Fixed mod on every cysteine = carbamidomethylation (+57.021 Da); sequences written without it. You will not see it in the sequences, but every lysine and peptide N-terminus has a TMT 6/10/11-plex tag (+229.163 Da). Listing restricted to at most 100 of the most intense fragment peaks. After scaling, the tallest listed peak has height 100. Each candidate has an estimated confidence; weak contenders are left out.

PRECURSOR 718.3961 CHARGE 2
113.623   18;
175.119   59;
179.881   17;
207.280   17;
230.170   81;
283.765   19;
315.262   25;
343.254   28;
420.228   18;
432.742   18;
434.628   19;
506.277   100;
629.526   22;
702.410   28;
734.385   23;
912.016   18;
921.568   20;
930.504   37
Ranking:
1) LLMDLDISMR 90%
Precursor error: -0.1 ppm | Share of listed intensity explained: 67% | Backbone bonds with an ion: 4 of 9 | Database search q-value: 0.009 | Measured neutral mass: 1434.778 Da | Residues whose order the peaks leave open: L2-D4, L5-D6, I7-M9
Assigned peaks: 175.119 = y1+, 506.277 = y4+, 734.385 = y6+, 343.254 = b1+, 702.410 = b4+, 930.504 = b6+, 315.262 = a1+, 230.170 = intact tag

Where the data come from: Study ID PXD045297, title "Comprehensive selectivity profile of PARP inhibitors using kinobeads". Derived from Homo sapiens. Sample conditions: material: lysate mix of HEK293, K-562, HepG2 cells and placenta; method: kinobeads pull-down, TMT labelled. Digested with trypsin.